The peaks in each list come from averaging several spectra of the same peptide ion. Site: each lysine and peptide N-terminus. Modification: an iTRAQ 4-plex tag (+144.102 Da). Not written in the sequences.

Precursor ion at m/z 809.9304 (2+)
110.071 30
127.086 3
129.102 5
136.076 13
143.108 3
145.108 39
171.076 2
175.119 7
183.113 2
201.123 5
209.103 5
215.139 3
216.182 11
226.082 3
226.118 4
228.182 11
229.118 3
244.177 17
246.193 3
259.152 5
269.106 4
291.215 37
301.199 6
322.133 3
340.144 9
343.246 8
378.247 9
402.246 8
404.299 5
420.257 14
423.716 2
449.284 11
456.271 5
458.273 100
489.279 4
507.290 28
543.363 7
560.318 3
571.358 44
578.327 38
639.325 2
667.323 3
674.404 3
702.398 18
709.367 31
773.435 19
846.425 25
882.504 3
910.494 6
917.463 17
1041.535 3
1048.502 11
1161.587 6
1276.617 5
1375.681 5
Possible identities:
  VVDLMAHMASKE [very high]
Elemental formula: C64[13C]6H119N17[15N]2O20S2
Theoretical neutral mass: 1617.8462 Da
Matched intensity: 79%
Explained peaks:
110.071: H immonium
145.108: cleaved tag
201.123: internal-DL-CO
209.103: internal-AH
216.182: a1
229.118: internal-DL
244.177: b1
269.106: internal-HM
340.144: internal-MAH
343.246: b2
402.246: y2-H2O
420.257: y2
423.716: y6²⁺
458.273: b3
489.279: y3-H2O
507.290: y3
543.363: a4
560.318: y4-H2O
571.358: b4
578.327: y4
674.404: a5
702.398: b5
709.367: y5
773.435: b6
846.425: y6
882.504: a7
910.494: b7
917.463: y7
1041.535: b8
1048.502: y8
1161.587: y9
1276.617: y10
1375.681: y11

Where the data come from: The biological material was derived from Plasmodium falciparum. Fragmentation | HCD.